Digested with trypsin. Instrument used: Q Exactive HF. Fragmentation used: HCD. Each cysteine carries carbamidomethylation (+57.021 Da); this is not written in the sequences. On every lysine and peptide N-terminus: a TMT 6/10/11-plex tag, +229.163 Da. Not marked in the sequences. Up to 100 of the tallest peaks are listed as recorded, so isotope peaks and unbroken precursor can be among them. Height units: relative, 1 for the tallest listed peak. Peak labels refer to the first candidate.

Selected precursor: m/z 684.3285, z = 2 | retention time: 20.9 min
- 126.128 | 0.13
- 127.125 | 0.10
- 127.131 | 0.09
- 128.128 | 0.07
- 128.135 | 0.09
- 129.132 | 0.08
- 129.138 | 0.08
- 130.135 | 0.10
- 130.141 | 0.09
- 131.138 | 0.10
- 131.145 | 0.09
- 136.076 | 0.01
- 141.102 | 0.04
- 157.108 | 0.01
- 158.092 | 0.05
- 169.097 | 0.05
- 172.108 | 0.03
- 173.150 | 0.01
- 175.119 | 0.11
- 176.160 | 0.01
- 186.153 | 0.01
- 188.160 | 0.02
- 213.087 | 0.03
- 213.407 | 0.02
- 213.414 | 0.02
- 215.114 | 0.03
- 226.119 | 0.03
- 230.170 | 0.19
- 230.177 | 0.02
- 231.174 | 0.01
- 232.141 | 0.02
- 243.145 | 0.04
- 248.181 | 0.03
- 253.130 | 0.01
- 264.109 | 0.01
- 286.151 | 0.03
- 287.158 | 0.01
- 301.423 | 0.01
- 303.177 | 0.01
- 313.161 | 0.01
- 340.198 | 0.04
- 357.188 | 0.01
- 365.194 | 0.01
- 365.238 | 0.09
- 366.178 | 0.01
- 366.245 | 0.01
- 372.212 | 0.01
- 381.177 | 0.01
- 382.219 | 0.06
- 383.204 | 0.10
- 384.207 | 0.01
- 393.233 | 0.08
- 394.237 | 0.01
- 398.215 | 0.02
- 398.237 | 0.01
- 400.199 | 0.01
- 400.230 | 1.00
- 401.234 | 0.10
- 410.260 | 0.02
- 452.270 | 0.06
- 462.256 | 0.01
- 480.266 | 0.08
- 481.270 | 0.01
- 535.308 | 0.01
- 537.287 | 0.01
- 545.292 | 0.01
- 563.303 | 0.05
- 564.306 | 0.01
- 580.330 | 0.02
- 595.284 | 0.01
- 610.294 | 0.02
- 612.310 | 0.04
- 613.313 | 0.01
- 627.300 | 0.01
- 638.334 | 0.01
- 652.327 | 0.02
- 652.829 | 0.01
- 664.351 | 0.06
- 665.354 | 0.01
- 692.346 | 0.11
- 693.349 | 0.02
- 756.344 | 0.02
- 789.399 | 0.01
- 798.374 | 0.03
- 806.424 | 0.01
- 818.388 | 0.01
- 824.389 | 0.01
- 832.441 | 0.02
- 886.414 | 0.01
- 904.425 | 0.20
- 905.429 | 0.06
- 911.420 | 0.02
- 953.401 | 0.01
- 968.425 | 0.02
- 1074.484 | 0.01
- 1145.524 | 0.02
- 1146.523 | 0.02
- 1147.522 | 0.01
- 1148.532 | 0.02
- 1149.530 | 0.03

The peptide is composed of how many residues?
Residues: 10.

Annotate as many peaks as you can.
175.119 -> y1, 232.141 -> y2, 303.177 -> y3, 400.230 -> y4, 612.310 -> y6, 393.233 -> b1, 480.266 -> b2, 627.300 -> b3, 756.344 -> b4, 968.425 -> b6, 157.108 -> y1-H2O, 158.092 -> y1-NH3, 215.114 -> y2-NH3, 286.151 -> y3-NH3, 382.219 -> y4-H2O, 383.204 -> y4-NH3, 595.284 -> y6-NH3, 824.389 -> y8-CH4SO, 911.420 -> y9-CH4SO, 462.256 -> b2-H2O, 563.303 -> b3-CH4SO, 692.346 -> b4-CH4SO, 789.399 -> b5-CH4SO, 904.425 -> b6-CH4SO, 365.238 -> a1, 452.270 -> a2, 652.327 -> precursor-CH4SO^2+, 141.102 -> internal-PA-CO, 169.097 -> internal-PA, 213.087 -> internal-PD, 226.119 -> internal-PAG, 381.177 -> internal-PDPA, 136.076 -> imm. Y, 230.170 -> intact tag, 126.128 -> reporter, 127.125 -> reporter, 127.131 -> reporter, 128.128 -> reporter, 128.135 -> reporter, 129.132 -> reporter, 129.138 -> reporter, 130.135 -> reporter, 130.141 -> reporter, 131.138 -> reporter, 131.145 -> reporter, 231.174 -> intact tag iso1, 366.245 -> a1 iso1, 384.207 -> y4-NH3 iso1, 394.237 -> b1 iso1, 401.234 -> y4 iso1, 481.270 -> b2 iso1, 564.306 -> b3-CH4SO iso1, 613.313 -> y6 iso1, 652.829 -> precursor-CH4SO^2+ iso1, 693.349 -> b4-CH4SO iso1, 905.429 -> b6-CH4SO iso1

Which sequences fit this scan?
YSM(ox)EPDPAGR
Probability correct: 99%
Alternative assignments: none found

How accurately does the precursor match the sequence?
Against the calculated m/z of 684.3268, the error is +2.5 ppm.